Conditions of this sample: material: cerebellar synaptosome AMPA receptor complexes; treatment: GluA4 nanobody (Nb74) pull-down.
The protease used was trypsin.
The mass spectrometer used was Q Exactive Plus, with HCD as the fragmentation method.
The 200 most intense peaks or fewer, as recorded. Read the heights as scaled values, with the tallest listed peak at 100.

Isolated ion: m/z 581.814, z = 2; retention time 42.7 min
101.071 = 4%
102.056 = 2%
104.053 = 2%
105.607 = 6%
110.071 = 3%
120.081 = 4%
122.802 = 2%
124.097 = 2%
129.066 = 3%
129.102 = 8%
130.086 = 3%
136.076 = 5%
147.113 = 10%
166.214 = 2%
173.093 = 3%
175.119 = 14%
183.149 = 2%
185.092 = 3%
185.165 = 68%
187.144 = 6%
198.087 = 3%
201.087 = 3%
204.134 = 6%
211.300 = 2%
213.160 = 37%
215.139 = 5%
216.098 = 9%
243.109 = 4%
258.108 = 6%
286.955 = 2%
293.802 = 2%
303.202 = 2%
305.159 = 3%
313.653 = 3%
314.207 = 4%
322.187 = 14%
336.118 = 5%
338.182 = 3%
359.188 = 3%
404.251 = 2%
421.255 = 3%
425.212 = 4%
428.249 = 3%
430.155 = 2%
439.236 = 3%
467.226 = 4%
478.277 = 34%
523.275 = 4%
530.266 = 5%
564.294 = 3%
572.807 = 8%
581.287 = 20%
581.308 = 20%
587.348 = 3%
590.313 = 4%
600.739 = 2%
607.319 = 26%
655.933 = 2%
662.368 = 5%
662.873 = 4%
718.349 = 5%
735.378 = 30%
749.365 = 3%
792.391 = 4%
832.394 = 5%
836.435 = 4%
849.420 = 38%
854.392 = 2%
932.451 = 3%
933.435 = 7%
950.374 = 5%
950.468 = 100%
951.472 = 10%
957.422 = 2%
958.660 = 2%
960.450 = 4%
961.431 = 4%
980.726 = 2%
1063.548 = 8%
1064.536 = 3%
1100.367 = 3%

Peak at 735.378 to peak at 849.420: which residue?
The gap amounts to 114.042; the matching residue is asparagine (N) at residue mass 114.043.

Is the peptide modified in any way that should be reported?
No, none to report.

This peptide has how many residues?
10 residues in total.

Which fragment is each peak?
  101.071 immonium Q
  102.056 immonium E
  120.081 immonium F
  175.119 y1
  185.165 a2
  187.144 int. LT-CO
  198.087 int. TN-H2O
  213.160 b2
  215.139 int. LT
  216.098 int. TN
  243.109 int. NQ
  258.108 int. QE
  305.159 y2-NH3
  314.207 b3
  322.187 y2
  359.188 y6-H2O²⁺
  421.255 y3
  425.212 y7²⁺
  428.249 b4
  467.226 y8-NH3²⁺
  478.277 y4
  523.275 y9-H2O²⁺
  572.807 prec-H2O²⁺
  607.319 y5
  718.349 y6-NH3
  735.378 y6
  832.394 y7-NH3
  849.420 y7
  932.451 y8-H2O
  933.435 y8-NH3
  950.468 y8
  951.472 y8+i
  1063.548 y9

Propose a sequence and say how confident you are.
1) VLTNQEGVFR: 99%

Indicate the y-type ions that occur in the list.
y1, y2, y3, y4, y5, y6, y7, y8 and y9.